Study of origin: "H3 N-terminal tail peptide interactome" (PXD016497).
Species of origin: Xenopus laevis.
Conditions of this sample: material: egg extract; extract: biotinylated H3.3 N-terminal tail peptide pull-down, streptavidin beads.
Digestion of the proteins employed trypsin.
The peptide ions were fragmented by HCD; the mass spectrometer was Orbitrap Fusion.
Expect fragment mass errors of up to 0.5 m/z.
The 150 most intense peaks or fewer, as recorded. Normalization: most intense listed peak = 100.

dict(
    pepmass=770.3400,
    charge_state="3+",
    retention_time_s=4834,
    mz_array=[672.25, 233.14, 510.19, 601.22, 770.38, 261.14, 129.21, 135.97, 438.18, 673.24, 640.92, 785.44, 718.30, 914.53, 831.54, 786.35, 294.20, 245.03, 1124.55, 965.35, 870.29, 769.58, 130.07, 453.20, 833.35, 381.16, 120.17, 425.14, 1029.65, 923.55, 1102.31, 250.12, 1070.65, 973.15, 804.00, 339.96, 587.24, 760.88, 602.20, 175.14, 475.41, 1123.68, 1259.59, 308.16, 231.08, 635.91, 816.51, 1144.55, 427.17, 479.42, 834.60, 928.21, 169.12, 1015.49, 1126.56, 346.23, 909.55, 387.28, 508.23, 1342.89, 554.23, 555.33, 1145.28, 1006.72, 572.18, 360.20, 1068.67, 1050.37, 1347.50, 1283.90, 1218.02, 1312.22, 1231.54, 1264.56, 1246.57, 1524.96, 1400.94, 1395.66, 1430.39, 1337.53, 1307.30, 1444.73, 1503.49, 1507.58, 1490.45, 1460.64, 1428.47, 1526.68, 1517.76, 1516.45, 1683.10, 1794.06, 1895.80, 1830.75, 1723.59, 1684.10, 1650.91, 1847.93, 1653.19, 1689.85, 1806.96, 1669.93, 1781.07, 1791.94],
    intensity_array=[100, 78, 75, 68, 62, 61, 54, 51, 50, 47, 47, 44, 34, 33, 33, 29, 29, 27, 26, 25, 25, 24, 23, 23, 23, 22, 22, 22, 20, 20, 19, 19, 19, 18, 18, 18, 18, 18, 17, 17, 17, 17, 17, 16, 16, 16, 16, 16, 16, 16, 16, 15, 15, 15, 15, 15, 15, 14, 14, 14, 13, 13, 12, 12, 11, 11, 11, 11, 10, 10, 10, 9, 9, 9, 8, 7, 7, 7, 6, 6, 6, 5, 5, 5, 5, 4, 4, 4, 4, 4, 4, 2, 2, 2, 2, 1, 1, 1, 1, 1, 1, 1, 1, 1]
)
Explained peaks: 672.25 y6, 233.14 a2, 601.22 y5, 261.14 b2, 129.21 y1-H2O, 135.97 immonium Y, 438.18 y4, 673.24 y6 13C, 640.92 b12^2, 785.44 y7, 914.53 y8, 294.20 y2, 965.35 b18^2, 381.16 y3, 425.14 b8^2, 587.24 b6-H2O, 602.20 y5 13C, 1259.59 y11, 1144.55 y10, 346.23 a3, 1050.37 b10, 1395.66 b13, 1507.58 b14-NH3, 1460.64 y13
Ranked matches: {"FILGSSEDNSDDDELAYGSFK": "very strong, 99%"}
PTMs: none
Calculated monoisotopic mass: 2308.0019 Da
Mass error: -1.6 ppm
Backbone bonds with an ion: 12 of 20
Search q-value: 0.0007
Precursor neutral mass: 2307.998 Da
Residues the ladder does not order: F1-I2, L3-D8, N9-S10, F20-K21